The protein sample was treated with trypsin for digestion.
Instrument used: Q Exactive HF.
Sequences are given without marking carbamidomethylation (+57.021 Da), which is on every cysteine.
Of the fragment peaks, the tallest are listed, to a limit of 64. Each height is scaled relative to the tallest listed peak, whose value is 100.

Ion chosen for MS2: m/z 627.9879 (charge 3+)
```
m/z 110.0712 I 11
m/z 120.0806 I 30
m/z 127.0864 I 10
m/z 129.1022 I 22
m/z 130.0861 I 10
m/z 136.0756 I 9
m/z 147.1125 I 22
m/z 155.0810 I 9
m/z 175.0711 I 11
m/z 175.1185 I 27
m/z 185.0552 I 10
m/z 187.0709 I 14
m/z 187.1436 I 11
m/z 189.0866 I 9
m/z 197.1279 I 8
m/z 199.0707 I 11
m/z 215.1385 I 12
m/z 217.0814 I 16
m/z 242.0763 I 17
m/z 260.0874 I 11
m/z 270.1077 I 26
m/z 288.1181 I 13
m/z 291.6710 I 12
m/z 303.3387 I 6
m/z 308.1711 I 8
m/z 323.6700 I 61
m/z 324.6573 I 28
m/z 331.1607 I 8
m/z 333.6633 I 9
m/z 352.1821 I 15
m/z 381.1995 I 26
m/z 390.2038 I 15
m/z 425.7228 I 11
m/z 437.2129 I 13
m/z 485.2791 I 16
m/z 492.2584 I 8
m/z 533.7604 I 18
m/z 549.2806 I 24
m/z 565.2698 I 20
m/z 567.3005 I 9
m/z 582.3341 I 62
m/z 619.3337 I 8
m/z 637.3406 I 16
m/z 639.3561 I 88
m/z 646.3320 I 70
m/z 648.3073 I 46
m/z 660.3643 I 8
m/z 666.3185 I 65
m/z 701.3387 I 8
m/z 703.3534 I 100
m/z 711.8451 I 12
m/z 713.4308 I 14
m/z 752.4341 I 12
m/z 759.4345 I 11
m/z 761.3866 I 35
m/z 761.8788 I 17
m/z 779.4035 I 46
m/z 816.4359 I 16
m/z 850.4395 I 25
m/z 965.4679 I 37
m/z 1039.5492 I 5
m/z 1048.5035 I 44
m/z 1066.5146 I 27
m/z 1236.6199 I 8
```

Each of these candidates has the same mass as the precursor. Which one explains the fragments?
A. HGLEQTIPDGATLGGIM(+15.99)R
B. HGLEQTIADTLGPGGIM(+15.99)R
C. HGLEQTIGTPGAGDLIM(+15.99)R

Pick B, HGLEQTIADTLGPGGIM(+15.99)R.

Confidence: near certain, 99%
Fragment assignments: 175.12 y1 +R, 492.26 y4 +GIM(+15.99), 549.28 y5 +G, 646.33 y6 +P, 323.67 y6^2, 703.35 y7 +G, 352.18 y7^2, 816.44 y8 +L, 308.17 b3 +HGL, 437.21 b4 +E, 565.27 b5 +Q, 666.32 b6 +T, 333.66 b6^2, 779.40 b7 +I, 390.20 b7^2, 850.44 b8 +A, 425.72 b8^2, 965.47 b9 +D, 1066.51 b10 +T, 533.76 b10^2, 1236.62 b12 +LG, 485.28 y5-64, 582.33 y6-64, 291.67 y6-64^2, 639.36 y7-64, 752.43 y8-64, 1039.55 y11-64, 648.31 b6-18, 324.66 b6-18^2, 761.39 b7-18, 381.20 b7-18^2, 1048.50 b10-18, 127.09 internal GP-28, 155.08 internal GP, 187.07 internal AD, 187.14 internal TI-28, 189.09 internal DT-28, 197.13 internal TI-18, 199.07 internal DT-18, 215.14 internal TI, 217.08 internal DT, 270.11 internal ADT-18, 288.12 internal ADT, 110.07 H immonium